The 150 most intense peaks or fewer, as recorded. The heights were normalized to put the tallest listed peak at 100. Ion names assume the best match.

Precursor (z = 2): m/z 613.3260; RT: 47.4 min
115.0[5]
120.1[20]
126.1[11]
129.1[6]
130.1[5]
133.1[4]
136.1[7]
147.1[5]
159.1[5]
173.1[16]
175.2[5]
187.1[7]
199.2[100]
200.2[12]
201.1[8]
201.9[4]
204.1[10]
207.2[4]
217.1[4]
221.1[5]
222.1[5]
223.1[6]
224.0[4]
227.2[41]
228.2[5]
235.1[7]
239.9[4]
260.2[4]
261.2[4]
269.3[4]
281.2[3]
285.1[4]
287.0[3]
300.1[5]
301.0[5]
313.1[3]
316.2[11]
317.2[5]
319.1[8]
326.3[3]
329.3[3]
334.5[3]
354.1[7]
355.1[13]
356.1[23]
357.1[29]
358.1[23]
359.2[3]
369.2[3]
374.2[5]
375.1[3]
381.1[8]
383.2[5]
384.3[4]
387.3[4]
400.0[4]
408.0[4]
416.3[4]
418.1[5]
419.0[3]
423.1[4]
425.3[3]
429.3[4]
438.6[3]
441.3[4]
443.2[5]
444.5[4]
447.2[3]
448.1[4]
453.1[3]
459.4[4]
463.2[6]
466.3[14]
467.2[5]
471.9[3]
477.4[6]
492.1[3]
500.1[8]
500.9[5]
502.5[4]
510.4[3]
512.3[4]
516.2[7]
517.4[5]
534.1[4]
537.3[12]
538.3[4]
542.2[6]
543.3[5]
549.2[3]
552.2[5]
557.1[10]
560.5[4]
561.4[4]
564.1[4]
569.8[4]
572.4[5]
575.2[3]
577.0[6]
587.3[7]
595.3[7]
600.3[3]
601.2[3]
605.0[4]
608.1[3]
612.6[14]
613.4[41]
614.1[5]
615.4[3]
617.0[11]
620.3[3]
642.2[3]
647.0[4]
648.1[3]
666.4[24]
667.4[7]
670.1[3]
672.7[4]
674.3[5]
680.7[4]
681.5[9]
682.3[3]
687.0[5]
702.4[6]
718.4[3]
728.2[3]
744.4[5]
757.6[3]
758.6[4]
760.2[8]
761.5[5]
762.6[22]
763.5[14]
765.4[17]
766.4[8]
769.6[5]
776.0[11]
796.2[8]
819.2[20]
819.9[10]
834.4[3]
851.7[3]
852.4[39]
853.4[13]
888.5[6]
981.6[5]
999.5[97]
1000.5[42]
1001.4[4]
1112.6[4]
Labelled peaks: 147.1: y1, 204.1: y2, 319.1: y3, 466.3: y4, 537.3: y5, 666.4: y6, 765.4: y7, 852.4: y8, 999.5: y9, 1112.6: y10, 557.1: y10(2+), 227.2: b2, 129.1: y1-H2O, 187.1: y2-NH3, 834.4: y8-H2O, 199.2: a2, 120.1: imm F, 467.2: y4 M+1, 538.3: y5 M+1, 667.4: y6 M+1, 766.4: y7 M+1, 853.4: y8 M+1, 1000.5: y9 M+1
Possible identities:
1. LIFSVEAFDGK, probability 99%
Formula: C58H88N12O17 | Monoisotopic mass: 1224.6390 Da | Bonds covered: 10 of 10 | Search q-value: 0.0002 | Source protein: Fluoroacetyl-CoA-specific thioesterase-like domain-containing protein (Ccel_0086, B8I4C0) | Protein positions: 92-102 | Precursor neutral mass: 1224.637 Da | Order not shown by the fragments: none

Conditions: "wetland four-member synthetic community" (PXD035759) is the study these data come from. Recorded for this sample: organism: Ruminiclostridium cellulolyticum + Desulfovibrio vulgaris + Methanospirillum hungatei + Methanosaeta concilii; strain: H10 + Hildenborough + JF-1 + GP6; material: cells (quad-culture cell pellet); medium: modified VM medium with 10 g/L cellulose. Proteins were proteolysed with trypsin. Peptides were fragmented with HCD and the spectra were recorded on LTQ Orbitrap Elite. Expect fragment mass errors of up to 0.5 m/z.